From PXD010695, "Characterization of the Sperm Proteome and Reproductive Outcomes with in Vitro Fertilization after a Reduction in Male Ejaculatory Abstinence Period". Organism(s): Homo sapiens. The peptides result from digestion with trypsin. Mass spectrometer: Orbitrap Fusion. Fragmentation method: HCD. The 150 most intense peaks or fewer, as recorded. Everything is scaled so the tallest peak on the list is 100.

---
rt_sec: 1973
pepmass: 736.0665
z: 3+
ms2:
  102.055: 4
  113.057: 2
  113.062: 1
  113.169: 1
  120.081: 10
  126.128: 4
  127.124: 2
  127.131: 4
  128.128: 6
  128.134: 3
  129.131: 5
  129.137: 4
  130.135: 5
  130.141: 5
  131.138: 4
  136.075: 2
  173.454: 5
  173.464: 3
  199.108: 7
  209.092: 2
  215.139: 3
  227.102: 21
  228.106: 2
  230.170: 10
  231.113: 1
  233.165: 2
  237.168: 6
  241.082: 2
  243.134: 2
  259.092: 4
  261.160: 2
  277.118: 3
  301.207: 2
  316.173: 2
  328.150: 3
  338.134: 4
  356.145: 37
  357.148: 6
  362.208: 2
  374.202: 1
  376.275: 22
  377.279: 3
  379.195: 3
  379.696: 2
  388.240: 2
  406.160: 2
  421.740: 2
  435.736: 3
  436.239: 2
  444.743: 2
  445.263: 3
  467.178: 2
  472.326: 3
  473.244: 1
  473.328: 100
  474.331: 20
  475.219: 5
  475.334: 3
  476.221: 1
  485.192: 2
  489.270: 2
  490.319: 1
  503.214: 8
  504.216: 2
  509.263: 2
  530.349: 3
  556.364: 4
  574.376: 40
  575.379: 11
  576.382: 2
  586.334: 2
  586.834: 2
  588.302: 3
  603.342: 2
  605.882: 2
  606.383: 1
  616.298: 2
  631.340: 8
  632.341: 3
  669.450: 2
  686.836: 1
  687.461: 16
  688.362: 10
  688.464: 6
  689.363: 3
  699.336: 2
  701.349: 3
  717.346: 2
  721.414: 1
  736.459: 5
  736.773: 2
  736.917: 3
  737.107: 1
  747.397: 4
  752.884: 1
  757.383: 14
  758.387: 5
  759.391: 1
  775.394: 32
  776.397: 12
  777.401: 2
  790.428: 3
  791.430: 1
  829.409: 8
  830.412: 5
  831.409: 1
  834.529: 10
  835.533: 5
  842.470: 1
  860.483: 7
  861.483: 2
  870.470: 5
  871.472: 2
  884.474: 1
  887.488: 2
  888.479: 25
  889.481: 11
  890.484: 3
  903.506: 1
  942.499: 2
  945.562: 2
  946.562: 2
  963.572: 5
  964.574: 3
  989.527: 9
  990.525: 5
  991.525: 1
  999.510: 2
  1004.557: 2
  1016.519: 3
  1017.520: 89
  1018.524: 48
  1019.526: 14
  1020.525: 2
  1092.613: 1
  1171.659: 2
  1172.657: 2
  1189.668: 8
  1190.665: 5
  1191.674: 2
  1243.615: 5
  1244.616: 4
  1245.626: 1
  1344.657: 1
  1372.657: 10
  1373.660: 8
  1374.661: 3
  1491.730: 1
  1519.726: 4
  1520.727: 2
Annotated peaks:
376.275  y1 +K[TMT6plex]
473.328  y2 +P
237.168  y2²⁺
574.376  y3 +T
687.461  y4 +L
834.529  y5 +F
963.572  y6 +E
1092.613  y7 +E
1189.668  y8 +P
301.207  b1 +[TMT6plex]-A
388.240  b2 +S
445.263  b3 +G
631.340  b4 +W
688.362  b5 +G
775.394  b6 +S
888.479  b7 +I
1017.520  b8 +E
1243.615  b10 +PE
1372.657  b11 +E
1519.726  b12 +F
556.364  y3-H2O
669.450  y4-H2O
945.562  y6-H2O
1171.659  y8-H2O
586.334  y8-H2O²⁺
757.383  b6-H2O
870.470  b7-H2O
999.510  b8-H2O
603.342  a4
747.397  a6
860.483  a7
989.527  a8
1344.657  a11
1491.730  a12
199.108  int. TP
209.092  int. EP-H2O
215.139  int. LT
227.102  int. EP
233.165  int. FL-CO
241.082  int. EE-H2O
243.134  int. IE
259.092  int. EE
261.160  int. FL
277.118  int. EF
338.134  int. EPE-H2O
356.145  int. EPE
362.208  int. FLT
406.160  int. EEF
485.192  int. EPEE
503.214  int. PEEF
616.298  int. PEEFL
717.346  int. PEEFLT
102.055  imm E
120.081  imm F
230.170  intact tag
126.128  tag reporter
127.124  tag reporter
127.131  tag reporter
128.128  tag reporter
128.134  tag reporter
129.131  tag reporter
129.137  tag reporter
130.135  tag reporter
130.141  tag reporter
131.138  tag reporter
228.106  int. EP+i
357.148  int. EPE+i
377.279  y1+i
474.331  y2+i
475.334  y2+2i
504.216  int. PEEF+i
575.379  y3+i
576.382  y3+2i
586.834  y8-H2O²⁺+i
632.341  b4+i
688.464  y4+i
689.363  b5+i
758.387  b6-H2O+i
759.391  b6-H2O+2i
776.397  b6+i
777.401  b6+2i
835.533  y5+i
861.483  a7+i
871.472  b7-H2O+i
889.481  b7+i
890.484  b7+2i
946.562  y6-H2O+i
964.574  y6+i
990.525  a8+i
991.525  a8+2i
1018.524  b8+i
1019.526  b8+2i
1020.525  b8+3i
1172.657  y8-H2O+i
1190.665  y8+i
1191.674  y8+2i
1244.616  b10+i
1245.626  b10+2i
1373.660  b11+i
1374.661  b11+2i
1520.727  b12+i
Suggested sequence: [TMT6plex]-ASGWGSIEPEEFLTPK[TMT6plex] (99%)
Modified residues: a TMT 6/10/11-plex tag on the N-terminus and a TMT 6/10/11-plex tag on K16; Calculated monoisotopic mass: 2205.1723 Da; Intensity explained: 88%; Bond coverage: 15 of 15; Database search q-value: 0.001; Source protein: Prostate-specific antigen (KLK3, P07288); Residues: 154-169; Taxon: Homo sapiens; Neutral mass: 2205.178 Da; Specificity: one end was not made by the enzyme